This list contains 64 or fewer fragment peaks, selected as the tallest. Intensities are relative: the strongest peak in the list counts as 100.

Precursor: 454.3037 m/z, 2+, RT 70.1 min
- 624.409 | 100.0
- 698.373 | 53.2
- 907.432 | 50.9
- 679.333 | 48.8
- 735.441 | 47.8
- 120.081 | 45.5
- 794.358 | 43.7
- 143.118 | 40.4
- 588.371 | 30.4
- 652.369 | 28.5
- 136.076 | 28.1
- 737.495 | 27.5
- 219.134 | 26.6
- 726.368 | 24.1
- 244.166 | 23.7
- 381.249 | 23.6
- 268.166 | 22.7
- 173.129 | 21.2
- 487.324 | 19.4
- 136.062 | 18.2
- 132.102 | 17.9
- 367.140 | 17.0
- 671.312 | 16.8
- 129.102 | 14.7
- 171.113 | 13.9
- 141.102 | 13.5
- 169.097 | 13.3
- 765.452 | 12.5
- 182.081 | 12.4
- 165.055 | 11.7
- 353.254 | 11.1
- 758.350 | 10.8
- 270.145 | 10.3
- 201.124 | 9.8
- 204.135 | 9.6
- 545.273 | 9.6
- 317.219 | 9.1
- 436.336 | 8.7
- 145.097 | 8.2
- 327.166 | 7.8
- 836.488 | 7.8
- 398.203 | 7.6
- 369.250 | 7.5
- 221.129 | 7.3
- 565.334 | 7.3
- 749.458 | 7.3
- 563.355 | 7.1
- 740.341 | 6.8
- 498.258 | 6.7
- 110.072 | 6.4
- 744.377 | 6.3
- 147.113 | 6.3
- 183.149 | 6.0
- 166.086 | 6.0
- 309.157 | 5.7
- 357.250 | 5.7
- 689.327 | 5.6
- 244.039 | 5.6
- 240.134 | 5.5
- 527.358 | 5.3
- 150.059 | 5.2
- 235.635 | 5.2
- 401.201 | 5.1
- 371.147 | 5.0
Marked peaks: 129.102 y1-H2O, 143.118 a2, 147.113 y1, 171.113 b2, 244.166 y2, 268.166 internal PAV, 353.254 a4, 357.250 y3, 369.250 y7^2, 381.249 b4, 527.358 y5, 624.409 y6, 737.495 y7
Plausible peptides:
  AVLPAVIPK, 99%
Molecular formula: C44H78N10O10 | Theoretical neutral mass: 906.5902 Da | Precursor error: +2.9 ppm | Explained intensity: 27% | Measured neutral mass: 906.593 Da
Probable second peptide in the scan: AAISLAFSK, 2+, precursor 454.27. Ions: 565.334 y5, 652.369 y6, 765.452 y7, 836.488 y8

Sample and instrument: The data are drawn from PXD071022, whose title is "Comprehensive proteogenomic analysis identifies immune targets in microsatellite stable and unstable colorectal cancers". Material from Homo sapiens was analysed. Sample details: material: primary tumor tissue (colon); clinical group: colorectal adenocarcinoma; extract: HLA class I peptides (W6/32 immunoprecipitation). Proteolytic digestion was not part of the sample preparation. Acquisition was done on Orbitrap Ascend.